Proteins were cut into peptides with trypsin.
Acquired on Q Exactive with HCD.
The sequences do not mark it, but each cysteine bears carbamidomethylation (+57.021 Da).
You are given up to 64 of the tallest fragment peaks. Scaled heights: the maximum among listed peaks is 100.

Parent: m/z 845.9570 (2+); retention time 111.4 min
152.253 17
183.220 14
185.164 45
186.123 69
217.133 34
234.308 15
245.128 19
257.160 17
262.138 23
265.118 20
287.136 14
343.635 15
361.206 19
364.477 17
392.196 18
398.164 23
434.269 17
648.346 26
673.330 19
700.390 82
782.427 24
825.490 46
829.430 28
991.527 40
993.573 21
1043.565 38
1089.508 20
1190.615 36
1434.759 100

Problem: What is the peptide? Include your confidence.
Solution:
* AGKPFFTIEPEIVDK	very strong

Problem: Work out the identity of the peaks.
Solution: y2 (262.138); y3 (361.206); y6 (700.390); y7 (829.430); y9 (1043.565); y10 (1190.615); y12 (1434.759); b3 (257.160); b6 (648.346); b9 (991.527); int GK (186.123); int PF-CO (217.133); int PF (245.128); int PFF (392.196)

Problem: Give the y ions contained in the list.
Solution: y2, y3, y6, y7, y9, y10 and y12.

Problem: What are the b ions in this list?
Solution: b3, b6 and b9.

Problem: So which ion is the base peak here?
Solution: The signal at m/z 1434.759 is annotated y12: the last 12 residues (PFFTIEPEIVDK), charge 1+.